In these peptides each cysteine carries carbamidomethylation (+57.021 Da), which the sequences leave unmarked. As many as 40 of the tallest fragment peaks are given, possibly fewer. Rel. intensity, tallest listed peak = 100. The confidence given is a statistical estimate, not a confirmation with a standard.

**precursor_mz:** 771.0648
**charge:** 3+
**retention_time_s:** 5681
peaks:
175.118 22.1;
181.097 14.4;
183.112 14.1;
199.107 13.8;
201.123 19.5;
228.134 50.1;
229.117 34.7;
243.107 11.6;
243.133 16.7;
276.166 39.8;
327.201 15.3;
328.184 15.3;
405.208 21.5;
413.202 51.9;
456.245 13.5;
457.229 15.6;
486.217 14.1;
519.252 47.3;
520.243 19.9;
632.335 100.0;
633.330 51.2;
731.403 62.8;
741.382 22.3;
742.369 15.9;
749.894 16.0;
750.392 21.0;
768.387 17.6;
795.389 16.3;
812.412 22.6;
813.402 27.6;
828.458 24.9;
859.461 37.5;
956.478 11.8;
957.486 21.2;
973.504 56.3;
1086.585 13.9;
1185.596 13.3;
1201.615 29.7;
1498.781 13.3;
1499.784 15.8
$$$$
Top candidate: LNVEVDAAPTVDLNQVLNETR via the M+1 peak
Certainty: 40%
Could also be: LN[Deamidated]VEVDAAPTVDLNQVLNETR [30%]; other [30%]
Deamidation and a 13C precursor both add about 1 Da.
Fragment ions (top candidate):
- y5+, 632.335
- y6+, 731.403
- y8+, 973.504
- int(PTVD), 413.202
- b2+, 228.134
- y4+, 519.252
- y2+, 276.166
- y7+, 859.461
- int(VE), 229.117
- y10+, 1201.615
- b8+, 812.412
- b7+, 741.382
- y1+, 175.118
- y3+, 405.208
- y8-NH3+ 13C, 957.486
- y13++ 13C, 750.392
- int(TV), 201.123
- b8-NH3+, 795.389
- y13++, 749.894
- y13+ 13C, 1499.784
- b3+, 327.201
- int(VEV), 328.184
- int(PT-H2O), 181.097
- int(TV-H2O), 183.112
- y9+, 1086.585
- int(PT), 199.107
- b4+, 456.245
- y13+, 1498.781
- y8-NH3+, 956.478
- int(NQ), 243.107

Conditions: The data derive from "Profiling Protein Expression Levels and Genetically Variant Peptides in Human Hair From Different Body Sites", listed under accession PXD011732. The specimen is from Homo sapiens. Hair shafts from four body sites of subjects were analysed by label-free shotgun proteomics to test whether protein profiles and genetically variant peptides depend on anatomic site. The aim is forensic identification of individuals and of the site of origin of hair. Protease for the digest: trypsin. Note that the data were acquired on Q Exactive with HCD fragmentation.